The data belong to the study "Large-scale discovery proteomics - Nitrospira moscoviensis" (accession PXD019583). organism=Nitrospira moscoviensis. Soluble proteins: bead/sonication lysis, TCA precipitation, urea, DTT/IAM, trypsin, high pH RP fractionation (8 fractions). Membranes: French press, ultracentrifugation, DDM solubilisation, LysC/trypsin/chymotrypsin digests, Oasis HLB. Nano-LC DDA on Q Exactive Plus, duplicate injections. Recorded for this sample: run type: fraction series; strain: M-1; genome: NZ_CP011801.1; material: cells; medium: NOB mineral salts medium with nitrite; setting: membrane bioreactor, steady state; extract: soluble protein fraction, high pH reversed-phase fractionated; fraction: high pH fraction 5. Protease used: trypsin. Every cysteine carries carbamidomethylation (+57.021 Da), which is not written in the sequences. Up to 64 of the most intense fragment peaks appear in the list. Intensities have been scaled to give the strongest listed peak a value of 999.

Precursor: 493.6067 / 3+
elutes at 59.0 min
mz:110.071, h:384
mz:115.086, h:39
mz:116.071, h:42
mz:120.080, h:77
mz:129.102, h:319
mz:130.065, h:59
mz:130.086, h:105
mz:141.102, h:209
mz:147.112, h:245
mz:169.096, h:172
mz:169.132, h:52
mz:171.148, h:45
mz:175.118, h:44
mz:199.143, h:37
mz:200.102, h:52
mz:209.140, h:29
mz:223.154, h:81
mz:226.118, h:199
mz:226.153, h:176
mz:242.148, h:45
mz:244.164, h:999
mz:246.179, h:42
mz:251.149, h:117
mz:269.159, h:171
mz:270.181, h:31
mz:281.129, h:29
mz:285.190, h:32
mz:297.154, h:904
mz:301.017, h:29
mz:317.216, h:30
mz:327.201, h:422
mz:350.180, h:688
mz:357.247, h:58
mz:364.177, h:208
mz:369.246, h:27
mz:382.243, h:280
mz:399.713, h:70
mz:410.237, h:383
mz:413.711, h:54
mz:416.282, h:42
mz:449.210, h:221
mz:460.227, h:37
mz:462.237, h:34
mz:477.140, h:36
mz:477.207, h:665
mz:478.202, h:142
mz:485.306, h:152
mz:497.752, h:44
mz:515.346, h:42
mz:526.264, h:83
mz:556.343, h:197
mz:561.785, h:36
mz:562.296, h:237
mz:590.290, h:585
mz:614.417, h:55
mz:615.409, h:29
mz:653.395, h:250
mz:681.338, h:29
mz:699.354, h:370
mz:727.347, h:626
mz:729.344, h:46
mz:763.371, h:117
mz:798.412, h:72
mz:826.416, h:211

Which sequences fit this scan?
{"[-17.0265]-QDLHIHVPAGAIPK": "near certain, 99%"}

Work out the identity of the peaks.
110.071,immonium H
129.102,y1-H2O
130.086,y1-NH3
141.102,int(PA-CO)
147.112,y1
169.096,int(PA)
200.102,int(AGA)
223.154,int(LH-CO)
226.118,int(PAG)
226.153,y2-H2O
242.148,int(GAI)
244.164,y2
251.149,int(LH)
297.154,int(PAGA)
327.201,y7^2+
357.247,y3
364.177,b6^2+
410.237,int(PAGAI)
413.711,b7^2+
449.210,a4
462.237,b8^2+
477.207,b4
485.306,y5
497.752,b9^2+
526.264,b10^2+
556.343,y6
561.785,b11^2+
562.296,a5
590.290,b5
653.395,y7
699.354,a6
727.347,b6
826.416,b7

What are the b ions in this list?
b4, b5, b6, b7, b8, b9, b10 and b11.